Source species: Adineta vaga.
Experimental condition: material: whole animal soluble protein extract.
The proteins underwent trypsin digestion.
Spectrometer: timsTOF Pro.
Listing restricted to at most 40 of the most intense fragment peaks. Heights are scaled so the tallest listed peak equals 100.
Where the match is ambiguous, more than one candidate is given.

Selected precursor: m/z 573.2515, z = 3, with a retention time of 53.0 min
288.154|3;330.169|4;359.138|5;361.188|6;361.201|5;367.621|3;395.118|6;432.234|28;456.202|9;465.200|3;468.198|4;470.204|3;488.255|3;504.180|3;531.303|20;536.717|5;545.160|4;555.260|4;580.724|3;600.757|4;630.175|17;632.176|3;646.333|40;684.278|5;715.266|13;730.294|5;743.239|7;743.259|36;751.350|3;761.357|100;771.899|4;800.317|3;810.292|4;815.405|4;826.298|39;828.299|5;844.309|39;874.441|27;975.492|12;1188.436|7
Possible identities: {"C(+57.02)DHC(+57.02)GITIDDVAWR": "99%"}
PTMs: carbamidomethylation on C1 and carbamidomethylation on C4; Monoisotopic mass: 1716.7348 Da; Bond coverage: 8 of 13; Measured neutral mass: 1716.733 Da; Residues whose order the peaks leave open: C1-G5, W13-R14
Fragment assignments: 330.169 int. TID | 361.201 y2 | 395.118 b3-H2O | 432.234 y3 | 488.255 y8++ | 531.303 y4 | 536.717 b9++ | 630.175 b5 | 646.333 y5 | 715.266 a6 | 743.259 b6 | 761.357 y6 | 826.298 b7-H2O | 844.309 b7 | 874.441 y7 | 975.492 y8